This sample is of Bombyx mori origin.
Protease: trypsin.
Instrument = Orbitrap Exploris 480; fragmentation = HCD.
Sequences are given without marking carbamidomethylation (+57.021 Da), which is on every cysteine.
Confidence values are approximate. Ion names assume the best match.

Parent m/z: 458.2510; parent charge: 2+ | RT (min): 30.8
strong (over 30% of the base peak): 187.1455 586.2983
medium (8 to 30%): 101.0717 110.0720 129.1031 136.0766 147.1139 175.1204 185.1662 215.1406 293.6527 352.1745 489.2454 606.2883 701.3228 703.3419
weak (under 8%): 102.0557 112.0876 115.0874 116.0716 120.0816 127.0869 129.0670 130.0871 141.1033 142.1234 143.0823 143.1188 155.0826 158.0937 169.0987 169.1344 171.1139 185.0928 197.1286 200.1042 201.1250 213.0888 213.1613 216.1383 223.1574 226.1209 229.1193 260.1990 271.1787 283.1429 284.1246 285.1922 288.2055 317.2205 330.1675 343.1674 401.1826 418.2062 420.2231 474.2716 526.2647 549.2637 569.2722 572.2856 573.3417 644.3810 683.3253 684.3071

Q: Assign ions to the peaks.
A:
102.0557  E immonium
112.0876  R-NH3 immonium
158.0937  y1-NH3
175.1204  y1
185.1662  a2
213.1613  b2
284.1246  internal PGE
343.1674  y7-H2O²⁺
352.1745  y7²⁺
420.2231  y4
549.2637  y5
606.2883  y6
703.3419  y7

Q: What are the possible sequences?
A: LVPGESSAR
Conf.: 98%